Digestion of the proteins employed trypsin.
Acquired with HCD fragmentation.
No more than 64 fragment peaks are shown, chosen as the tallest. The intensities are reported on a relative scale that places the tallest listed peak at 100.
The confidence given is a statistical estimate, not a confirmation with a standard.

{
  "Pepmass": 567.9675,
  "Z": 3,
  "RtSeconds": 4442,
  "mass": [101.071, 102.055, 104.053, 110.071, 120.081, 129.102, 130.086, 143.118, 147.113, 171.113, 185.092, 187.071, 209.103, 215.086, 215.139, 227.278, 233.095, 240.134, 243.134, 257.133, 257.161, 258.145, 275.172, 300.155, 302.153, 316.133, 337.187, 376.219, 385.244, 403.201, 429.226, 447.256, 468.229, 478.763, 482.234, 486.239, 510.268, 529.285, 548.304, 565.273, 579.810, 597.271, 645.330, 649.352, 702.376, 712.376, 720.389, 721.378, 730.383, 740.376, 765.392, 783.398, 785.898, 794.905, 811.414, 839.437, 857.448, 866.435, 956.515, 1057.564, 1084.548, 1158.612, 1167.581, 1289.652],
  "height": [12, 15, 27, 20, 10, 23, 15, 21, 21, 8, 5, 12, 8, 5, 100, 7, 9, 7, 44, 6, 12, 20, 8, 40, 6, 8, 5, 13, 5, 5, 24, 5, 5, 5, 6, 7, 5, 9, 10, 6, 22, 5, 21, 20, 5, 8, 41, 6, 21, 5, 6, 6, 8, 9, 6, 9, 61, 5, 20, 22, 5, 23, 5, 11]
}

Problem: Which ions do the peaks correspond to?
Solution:
- immonium Q, 101.071
- immonium E, 102.055
- immonium M, 104.053
- immonium H, 110.071
- y1-H2O, 129.102
- y1-NH3, 130.086
- int(GL-CO), 143.118
- y1, 147.113
- int(GL), 171.113
- int(EG), 187.071
- int(HA), 209.103
- int(MT-H2O), 215.086
- a2, 215.139
- int(MT), 233.095
- b2, 243.134
- y2-H2O, 257.161
- y2-NH3, 258.145
- y2, 275.172
- b3, 300.155
- int(GLM), 302.153
- y3, 376.219
- int(GLMT), 403.201
- y8 2+, 429.226
- y4, 447.256
- y9 2+, 478.763
- y10 2+, 529.285
- y5, 548.304
- y11 2+, 579.810
- b6, 645.330
- y6, 649.352
- y7-H2O, 702.376
- y7, 720.389
- y14-H2O 2+, 721.378
- y14 2+, 730.383
- y15-H2O 2+, 785.898
- y15 2+, 794.905
- y8-H2O, 839.437
- y8, 857.448
- y9, 956.515
- y10, 1057.564
- y11, 1158.612
- y12, 1289.652

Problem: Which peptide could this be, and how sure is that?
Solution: IEGLMTTVHATTATQK (0.99)

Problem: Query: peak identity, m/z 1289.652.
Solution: m/z 1289.652, ion y12, the last 12 residues (MTTVHATTATQK), charge 1+.

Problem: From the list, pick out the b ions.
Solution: b2, b3 and b6.

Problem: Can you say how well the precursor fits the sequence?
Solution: The m/z calculates to 567.9662, so the error is +2.3 ppm.

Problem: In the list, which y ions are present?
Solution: y1, y2, y3, y4, y5, y6, y7, y8, y9, y10, y11, y12, y14 and y15.